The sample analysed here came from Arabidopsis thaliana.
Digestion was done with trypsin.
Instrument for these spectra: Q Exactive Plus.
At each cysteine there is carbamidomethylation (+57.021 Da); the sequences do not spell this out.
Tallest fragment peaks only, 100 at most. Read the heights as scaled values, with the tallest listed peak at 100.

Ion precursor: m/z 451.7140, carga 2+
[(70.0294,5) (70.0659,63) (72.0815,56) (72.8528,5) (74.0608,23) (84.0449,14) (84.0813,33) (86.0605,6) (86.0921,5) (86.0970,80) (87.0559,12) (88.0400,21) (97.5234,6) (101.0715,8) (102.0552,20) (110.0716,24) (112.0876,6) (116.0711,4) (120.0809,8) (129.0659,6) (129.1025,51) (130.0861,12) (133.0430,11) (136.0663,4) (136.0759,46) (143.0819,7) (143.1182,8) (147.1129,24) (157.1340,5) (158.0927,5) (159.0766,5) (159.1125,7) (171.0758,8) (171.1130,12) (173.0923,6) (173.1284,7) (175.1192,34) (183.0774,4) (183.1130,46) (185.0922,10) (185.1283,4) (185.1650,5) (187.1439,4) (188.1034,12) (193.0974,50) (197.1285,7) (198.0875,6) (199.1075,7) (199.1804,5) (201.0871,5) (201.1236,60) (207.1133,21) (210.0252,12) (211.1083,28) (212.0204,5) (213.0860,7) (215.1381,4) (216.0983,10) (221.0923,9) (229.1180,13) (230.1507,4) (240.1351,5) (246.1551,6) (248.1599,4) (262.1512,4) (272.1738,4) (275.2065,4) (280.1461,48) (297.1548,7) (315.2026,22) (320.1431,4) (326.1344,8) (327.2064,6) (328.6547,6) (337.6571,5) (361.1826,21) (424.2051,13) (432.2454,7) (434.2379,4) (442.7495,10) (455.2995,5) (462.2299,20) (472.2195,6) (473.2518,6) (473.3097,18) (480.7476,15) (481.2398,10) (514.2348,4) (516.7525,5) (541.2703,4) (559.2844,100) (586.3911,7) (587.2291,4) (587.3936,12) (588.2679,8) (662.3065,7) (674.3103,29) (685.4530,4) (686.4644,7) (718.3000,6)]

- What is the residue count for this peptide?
  A total of 8 residues.

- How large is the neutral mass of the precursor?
  Taking the proton mass 1.00728 off the m/z and then multiplying by 2 gives 901.413 Da.

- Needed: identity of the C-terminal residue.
  R, arginine.

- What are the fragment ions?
  70.0659 -> imm. P, 72.0815 -> imm. V, 74.0608 -> imm. T, 84.0449 -> imm. E-H2O, 88.0400 -> imm. D, 102.0552 -> a1, 112.0876 -> imm. R-NH3, 158.0927 -> y1-NH3, 175.1192 -> y1, 201.1236 -> a2, 211.1083 -> b2-H2O, 229.1180 -> b2, 280.1461 -> y5++, 326.1344 -> b3-H2O, 328.6547 -> y6-H2O++, 337.6571 -> y6++, 361.1826 -> y3, 462.2299 -> y4, 541.2703 -> y5-H2O, 559.2844 -> y5, 674.3103 -> y6

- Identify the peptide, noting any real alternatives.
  {"EVDPTGER": 0.99}

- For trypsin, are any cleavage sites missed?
  Zero.

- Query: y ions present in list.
  y1, y3, y4, y5 and y6.

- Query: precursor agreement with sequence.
  The theoretical m/z is 451.7143, which gives an error of -0.8 ppm.